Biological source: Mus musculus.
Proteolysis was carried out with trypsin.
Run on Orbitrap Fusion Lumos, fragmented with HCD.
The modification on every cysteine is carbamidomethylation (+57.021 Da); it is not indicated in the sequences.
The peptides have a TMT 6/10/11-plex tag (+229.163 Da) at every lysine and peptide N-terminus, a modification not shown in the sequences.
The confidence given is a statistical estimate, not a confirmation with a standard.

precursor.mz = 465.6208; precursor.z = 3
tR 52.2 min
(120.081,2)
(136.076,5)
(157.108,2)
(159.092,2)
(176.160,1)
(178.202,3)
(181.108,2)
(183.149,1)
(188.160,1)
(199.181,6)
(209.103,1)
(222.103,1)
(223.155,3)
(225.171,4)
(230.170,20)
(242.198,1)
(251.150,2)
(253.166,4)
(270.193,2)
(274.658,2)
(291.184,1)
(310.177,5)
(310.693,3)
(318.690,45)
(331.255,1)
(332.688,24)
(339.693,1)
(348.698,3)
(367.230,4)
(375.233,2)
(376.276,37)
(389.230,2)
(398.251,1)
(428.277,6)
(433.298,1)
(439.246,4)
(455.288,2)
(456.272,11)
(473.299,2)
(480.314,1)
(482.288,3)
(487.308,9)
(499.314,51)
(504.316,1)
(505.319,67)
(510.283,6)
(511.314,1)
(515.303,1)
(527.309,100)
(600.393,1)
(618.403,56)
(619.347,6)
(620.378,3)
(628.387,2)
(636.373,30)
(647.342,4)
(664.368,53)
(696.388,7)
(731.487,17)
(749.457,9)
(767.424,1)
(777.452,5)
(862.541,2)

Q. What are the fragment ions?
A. 376.276 is y1, 505.319 is y2, 253.166 is y2++, 618.403 is y3, 731.487 is y4, 664.368 is b4, 777.452 is b5, 487.308 is y2-H2O, 600.393 is y3-H2O, 636.373 is a4, 749.457 is a5, 455.288 is internal VLIE, 120.081 is Imm-F, 230.170 is intact tag

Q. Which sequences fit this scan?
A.
* GFMVLIEK - 95%